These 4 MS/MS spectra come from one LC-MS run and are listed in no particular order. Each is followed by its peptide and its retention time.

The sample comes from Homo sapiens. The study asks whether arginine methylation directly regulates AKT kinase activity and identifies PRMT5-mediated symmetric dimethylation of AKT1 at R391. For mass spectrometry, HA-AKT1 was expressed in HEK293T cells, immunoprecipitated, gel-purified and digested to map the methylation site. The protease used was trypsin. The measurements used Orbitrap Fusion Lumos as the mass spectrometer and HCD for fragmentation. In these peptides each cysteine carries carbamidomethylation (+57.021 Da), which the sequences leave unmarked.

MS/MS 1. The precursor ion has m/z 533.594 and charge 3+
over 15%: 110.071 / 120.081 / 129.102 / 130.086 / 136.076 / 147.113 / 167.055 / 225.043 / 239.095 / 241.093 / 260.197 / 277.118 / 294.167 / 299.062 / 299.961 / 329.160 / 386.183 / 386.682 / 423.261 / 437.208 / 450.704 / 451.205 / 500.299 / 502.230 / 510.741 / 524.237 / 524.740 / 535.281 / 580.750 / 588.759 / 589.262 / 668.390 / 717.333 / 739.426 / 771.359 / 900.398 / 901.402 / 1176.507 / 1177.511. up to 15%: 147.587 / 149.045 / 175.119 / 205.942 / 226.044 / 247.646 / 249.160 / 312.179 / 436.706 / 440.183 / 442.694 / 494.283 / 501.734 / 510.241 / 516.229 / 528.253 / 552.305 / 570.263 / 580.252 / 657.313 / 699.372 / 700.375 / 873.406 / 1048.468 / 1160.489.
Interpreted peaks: 147.113 y1, 260.197 y2, 423.261 y3, 552.305 y4, 699.372 y5, 294.167 b2, 147.587 b2++, 494.283 b4, 247.646 b4++, 657.313 b5, 329.160 b5++, 771.359 b6, 386.183 b6++, 900.398 b7, 450.704 b7++, 524.237 b8++, 1176.507 b9, 588.759 b9++, 129.102 y1-H2O, 130.086 y1-NH3, 535.281 y4-NH3, 580.252 b9-NH3++, 277.118 EF internal, 440.183 FEY internal, 110.071 imm H, 120.081 imm F, 136.076 imm Y
Call: HRVTM(diox)NEFEYLK
How sure: 90%
Could also be: none close
RT (min): 62.5

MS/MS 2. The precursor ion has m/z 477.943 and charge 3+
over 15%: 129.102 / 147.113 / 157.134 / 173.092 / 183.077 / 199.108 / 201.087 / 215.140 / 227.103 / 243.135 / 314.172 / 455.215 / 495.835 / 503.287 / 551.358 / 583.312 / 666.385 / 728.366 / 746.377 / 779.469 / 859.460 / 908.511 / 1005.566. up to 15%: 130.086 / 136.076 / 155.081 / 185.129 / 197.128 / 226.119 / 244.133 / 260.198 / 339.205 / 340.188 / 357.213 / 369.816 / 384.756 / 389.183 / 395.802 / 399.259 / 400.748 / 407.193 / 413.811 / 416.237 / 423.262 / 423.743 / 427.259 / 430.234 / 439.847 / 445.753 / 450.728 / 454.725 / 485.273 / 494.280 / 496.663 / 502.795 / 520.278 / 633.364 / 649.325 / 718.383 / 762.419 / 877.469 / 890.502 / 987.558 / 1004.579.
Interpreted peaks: 147.113 y1, 260.198 y2, 423.262 y3, 551.358 y4, 666.385 y5, 779.469 y6, 908.511 y7, 1005.566 y8, 503.287 y8++, 243.135 b2, 314.172 b3, 427.259 b4, 129.102 y1-H2O, 130.086 y1-NH3, 890.502 y7-H2O, 445.753 y7-H2O++, 987.558 y8-H2O, 494.280 y8-H2O++, 215.140 a2, 399.259 a4, 157.134 AI-CO internal, 173.092 EA-CO internal, 183.077 EA-H2O internal, 185.129 AI internal, 199.108 PQ(deam)-CO internal, 201.087 EA internal, 227.103 PQ(deam) internal, 340.188 IPQ(deam) internal, 357.213 IDK internal, 407.193 DKY internal, 455.215 PQ(deam)ID internal, 520.278 IDKY internal, 583.312 PQ(deam)IDK internal, 746.377 PQ(deam)IDKY internal, 136.076 imm Y
Call: IEAIPQ(deam)IDKYLK
How sure: 99%
Could also be: none close
RT (min): 105.5

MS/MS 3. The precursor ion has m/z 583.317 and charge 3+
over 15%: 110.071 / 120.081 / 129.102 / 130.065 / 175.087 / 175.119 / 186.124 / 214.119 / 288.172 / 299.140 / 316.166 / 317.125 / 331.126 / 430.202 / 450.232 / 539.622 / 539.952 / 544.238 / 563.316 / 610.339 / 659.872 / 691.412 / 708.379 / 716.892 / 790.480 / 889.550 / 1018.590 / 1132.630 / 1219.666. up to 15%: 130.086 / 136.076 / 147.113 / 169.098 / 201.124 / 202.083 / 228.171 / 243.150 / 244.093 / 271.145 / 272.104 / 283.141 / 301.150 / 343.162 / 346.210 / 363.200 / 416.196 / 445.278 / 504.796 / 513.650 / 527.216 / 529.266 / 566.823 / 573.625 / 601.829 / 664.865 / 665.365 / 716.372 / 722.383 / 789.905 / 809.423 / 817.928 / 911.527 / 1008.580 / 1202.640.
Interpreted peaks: 175.119 y1, 363.200 y3, 450.232 y4, 563.316 y5, 691.412 y6, 346.210 y6++, 790.480 y7, 889.550 y8, 445.278 y8++, 1018.590 y9, 1132.630 y10, 566.823 y10++, 1219.666 y11, 610.339 y11++, 659.872 y12++, 716.892 y13++, 817.928 y14++, 316.166 b2, 1202.640 y11-NH3, 601.829 y11-NH3++, 708.379 y13-NH3++, 809.423 y14-NH3++, 288.172 a2, 186.124 NV-CO internal, 201.124 LS internal, 202.083 SN internal, 214.119 NV internal, 228.171 VK internal, 244.093 NE internal, 283.141 NVS-H2O internal, 301.150 NVS internal, 317.125 W(ox)N internal, 331.126 SNE internal, 343.162 NEV internal, 416.196 W(ox)NV internal
Call: LW(ox)NVSNEVVKLSTSR
How sure: 90%
Could also be: none close
RT (min): 96.2

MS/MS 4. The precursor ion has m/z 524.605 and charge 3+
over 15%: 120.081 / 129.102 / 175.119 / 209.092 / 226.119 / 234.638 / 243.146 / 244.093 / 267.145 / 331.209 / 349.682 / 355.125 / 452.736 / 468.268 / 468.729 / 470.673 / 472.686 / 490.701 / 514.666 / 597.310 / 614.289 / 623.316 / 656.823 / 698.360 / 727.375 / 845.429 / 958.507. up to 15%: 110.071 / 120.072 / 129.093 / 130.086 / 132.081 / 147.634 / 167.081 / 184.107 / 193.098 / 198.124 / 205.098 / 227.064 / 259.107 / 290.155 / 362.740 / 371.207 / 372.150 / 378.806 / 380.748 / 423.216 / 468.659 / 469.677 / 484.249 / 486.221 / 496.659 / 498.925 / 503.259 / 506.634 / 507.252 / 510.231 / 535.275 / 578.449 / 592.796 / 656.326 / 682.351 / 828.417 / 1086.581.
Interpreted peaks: 175.119 y1, 331.209 y2, 468.268 y3, 234.638 y3++, 597.310 y4, 698.360 y5, 349.682 y5++, 845.429 y6, 423.216 y6++, 958.507 y7, 1086.581 y8, 243.146 b2, 371.207 b3, 614.289 b5, 727.375 b6, 290.155 y4-H2O++, 535.275 y8-NH3++, 592.796 y9-NH3++, 656.326 y10-H2O++, 656.823 y10-NH3++, 226.119 b2-NH3, 244.093 QD internal, 372.150 QDQ internal, 110.071 imm H, 120.081 imm F
Call: NKQDQLFTEHK(fo)R
How sure: 90%
Could also be: none close
RT (min): 40.9